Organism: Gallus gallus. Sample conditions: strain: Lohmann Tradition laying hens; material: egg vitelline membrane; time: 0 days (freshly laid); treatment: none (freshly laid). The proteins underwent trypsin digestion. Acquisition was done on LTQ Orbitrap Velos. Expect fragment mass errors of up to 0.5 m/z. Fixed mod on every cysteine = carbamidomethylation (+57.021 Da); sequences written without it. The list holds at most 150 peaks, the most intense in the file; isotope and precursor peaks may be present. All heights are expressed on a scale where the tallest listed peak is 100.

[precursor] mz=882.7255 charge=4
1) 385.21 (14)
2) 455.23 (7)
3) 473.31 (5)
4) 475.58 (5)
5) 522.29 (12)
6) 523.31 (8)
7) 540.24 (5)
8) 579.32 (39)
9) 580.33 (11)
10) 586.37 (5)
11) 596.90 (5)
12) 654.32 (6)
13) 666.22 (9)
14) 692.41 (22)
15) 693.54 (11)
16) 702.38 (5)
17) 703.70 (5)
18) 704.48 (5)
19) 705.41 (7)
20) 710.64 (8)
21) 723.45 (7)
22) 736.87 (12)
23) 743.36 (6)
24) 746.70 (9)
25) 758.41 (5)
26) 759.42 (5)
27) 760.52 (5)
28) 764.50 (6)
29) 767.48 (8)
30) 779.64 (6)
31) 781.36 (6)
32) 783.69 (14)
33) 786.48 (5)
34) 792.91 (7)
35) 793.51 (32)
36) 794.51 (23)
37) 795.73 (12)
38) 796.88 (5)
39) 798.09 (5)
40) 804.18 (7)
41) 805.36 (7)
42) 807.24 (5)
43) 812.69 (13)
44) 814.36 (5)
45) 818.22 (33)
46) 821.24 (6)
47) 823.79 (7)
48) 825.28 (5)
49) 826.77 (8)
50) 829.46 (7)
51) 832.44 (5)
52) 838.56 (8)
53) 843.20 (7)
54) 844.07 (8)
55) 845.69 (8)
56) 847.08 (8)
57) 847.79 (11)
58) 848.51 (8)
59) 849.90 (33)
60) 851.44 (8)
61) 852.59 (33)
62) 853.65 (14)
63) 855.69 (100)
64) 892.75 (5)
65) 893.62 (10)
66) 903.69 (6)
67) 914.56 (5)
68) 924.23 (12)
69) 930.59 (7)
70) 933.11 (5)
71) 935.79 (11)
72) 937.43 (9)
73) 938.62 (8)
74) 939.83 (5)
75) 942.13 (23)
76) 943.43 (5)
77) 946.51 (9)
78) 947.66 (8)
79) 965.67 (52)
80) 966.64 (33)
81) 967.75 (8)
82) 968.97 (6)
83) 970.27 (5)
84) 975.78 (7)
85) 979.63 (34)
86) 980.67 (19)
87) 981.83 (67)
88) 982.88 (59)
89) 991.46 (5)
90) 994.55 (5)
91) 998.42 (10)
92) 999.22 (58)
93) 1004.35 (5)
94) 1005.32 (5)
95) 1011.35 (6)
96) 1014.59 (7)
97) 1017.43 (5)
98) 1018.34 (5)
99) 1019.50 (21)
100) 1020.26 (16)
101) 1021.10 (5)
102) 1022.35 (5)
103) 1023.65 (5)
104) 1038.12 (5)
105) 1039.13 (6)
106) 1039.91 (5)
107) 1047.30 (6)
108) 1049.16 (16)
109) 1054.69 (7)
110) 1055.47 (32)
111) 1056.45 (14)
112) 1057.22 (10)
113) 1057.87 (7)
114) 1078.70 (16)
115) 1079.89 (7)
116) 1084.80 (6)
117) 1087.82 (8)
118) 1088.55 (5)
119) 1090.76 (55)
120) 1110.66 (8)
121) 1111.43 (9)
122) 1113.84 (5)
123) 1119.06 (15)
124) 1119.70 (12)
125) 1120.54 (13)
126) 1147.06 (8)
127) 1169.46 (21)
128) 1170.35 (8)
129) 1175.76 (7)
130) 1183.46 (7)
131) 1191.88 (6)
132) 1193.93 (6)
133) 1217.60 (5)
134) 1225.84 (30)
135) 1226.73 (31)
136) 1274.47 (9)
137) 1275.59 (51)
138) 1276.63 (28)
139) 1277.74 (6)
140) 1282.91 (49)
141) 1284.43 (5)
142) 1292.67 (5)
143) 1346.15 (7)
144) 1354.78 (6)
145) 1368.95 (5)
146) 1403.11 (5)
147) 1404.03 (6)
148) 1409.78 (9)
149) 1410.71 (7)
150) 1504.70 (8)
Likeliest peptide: FIVLLHEIPTQQLNVCHMYLVWTLGHPIR 0.99
PTMs: only the fixed ones; Molecular formula: C165H255N43O39S2; Monoisotopic mass: 3526.8734 Da; Error: -0.1 ppm; Matched intensity: 34%; Backbone bonds with an ion: 17 of 28; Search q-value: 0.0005; Neutral mass: 3526.873 Da
Fragment annotation: 385.21 = y3; 522.29 = y4; 579.32 = y5; 692.41 = y6; 793.51 = y7; 979.63 = y8; 1078.70 = y9; 1354.78 = y11; 998.42 = y16 2+; 666.22 = y16 3+; 1055.47 = y17 2+; 746.70 = y18 3+; 981.83 = y24 3+; 1019.50 = y25 3+; 473.31 = b4; 586.37 = b5; 723.45 = b6; 852.59 = b7; 965.67 = b8; 1087.82 = b18 2+; 1169.46 = b19 2+; 1225.84 = b20 2+; 1275.59 = b21 2+; 946.51 = b23 3+; 1409.78 = b23-H2O 2+; 580.33 = y5 isotope; 693.54 = y6 isotope; 853.65 = b7 isotope; 966.64 = b8 isotope; 980.67 = y8 isotope; 1079.89 = y9 isotope